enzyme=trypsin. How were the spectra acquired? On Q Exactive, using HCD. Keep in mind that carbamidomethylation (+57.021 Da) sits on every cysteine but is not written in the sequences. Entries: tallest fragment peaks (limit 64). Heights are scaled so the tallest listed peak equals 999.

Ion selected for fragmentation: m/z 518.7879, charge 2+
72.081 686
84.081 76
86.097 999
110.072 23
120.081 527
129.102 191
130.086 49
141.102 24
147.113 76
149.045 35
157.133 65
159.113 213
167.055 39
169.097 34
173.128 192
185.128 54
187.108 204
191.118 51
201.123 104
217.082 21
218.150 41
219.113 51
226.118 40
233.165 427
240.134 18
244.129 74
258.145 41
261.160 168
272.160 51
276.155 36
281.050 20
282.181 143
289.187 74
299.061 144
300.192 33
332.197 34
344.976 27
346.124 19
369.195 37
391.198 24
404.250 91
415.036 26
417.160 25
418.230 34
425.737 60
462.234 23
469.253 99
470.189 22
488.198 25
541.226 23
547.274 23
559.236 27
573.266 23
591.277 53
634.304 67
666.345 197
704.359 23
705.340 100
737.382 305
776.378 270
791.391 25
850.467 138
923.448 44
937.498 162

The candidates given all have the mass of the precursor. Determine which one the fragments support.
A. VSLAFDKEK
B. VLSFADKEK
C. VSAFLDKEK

The answer is A.

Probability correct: 99%
Marked peaks:
m/z 72.081: imm(V)
m/z 84.081: imm(K-NH3)
m/z 86.097: imm(L/I)
m/z 120.081: imm(F)
m/z 129.102: y1-H2O
m/z 130.086: y1-NH3
m/z 147.113: y1
m/z 157.133: LA-CO internal
m/z 159.113: a2
m/z 169.097: b2-H2O
m/z 173.128: SL-CO internal
m/z 185.128: LA internal
m/z 187.108: b2
m/z 191.118: AF-CO internal
m/z 201.123: SL internal
m/z 219.113: AF internal
m/z 244.129: DK internal
m/z 258.145: y2-H2O
m/z 272.160: SLA internal
m/z 276.155: y2
m/z 282.181: b3-H2O
m/z 300.192: b3
m/z 369.195: y6++
m/z 391.198: FDK internal
m/z 404.250: y3
m/z 425.737: y7++
m/z 462.234: AFDK internal
m/z 469.253: y8++
m/z 666.345: y5
m/z 737.382: y6
m/z 850.467: y7
m/z 937.498: y8
Further peaks fit a co-eluting peptide: LFAASEEAAK (2+, m/z 518.77): y2 218.150, b2 261.160, y3 289.187, b3 332.197, y4 418.230, y5 547.274, y6 634.304, y7 705.340, y8 776.378, y9 923.448